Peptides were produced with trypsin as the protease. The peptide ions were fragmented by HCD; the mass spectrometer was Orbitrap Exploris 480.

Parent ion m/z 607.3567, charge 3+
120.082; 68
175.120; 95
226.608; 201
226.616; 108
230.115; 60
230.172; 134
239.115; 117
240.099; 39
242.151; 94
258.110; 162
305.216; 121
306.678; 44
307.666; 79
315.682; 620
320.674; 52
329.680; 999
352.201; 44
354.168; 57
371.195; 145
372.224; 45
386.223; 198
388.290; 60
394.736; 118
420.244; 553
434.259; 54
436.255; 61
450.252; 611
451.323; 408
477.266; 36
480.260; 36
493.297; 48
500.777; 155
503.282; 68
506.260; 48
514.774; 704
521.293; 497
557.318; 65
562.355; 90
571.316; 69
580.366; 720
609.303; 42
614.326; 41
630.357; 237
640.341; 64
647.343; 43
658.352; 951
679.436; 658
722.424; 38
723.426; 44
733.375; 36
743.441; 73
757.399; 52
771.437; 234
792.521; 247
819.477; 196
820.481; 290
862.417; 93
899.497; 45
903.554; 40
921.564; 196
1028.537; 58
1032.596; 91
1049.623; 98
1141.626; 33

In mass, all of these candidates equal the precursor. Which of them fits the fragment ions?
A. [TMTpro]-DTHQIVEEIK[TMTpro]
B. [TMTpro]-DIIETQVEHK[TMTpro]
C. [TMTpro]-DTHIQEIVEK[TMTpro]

C, peptide [TMTpro]-DTHIQEIVEK[TMTpro].

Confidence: 99%
Peaks accounted for: 329.680 [b3²⁺]; 658.352 [b3]; 580.366 [y2]; 514.774 [b6²⁺]; 679.436 [y3]; 450.252 [b5²⁺]; 420.244 [b1]; 521.293 [b2]; 451.323 [y1]; 792.521 [y4]; 630.357 [a3]; 771.437 [b4]; 386.223 [b4²⁺]; 921.564 [y5]; 258.110 [QE internal]; 371.195 [IQE internal]; 305.216 [intact tag]; 239.115 [TH internal]; 1049.623 [y6]; 242.151 [IQ internal]; 1032.596 [y6-NH3]; 562.355 [y2-H2O]; 743.441 [a4]; 571.316 [b7²⁺]; 503.282 [b2-H2O]; 640.341 [b3-H2O]; 230.115 [QE-CO internal]; 1028.537 [b6]; 320.674 [b3-H2O²⁺]; 506.260 [b6-NH3²⁺]; 493.297 [a2]; 899.497 [b5]; 352.201 [THI internal]; 903.554 [y5-H2O]; 240.099 [QE-H2O internal]; 480.260 [THIQ internal]; 1141.626 [b7]
Looks chimeric with: [TMTpro]-DPESEHPSVTLFR/3 at m/z 606.65, with 175.120 [y1]; 722.424 [y6]; 733.375 [b4]; 819.477 [y7]; 862.417 [b5]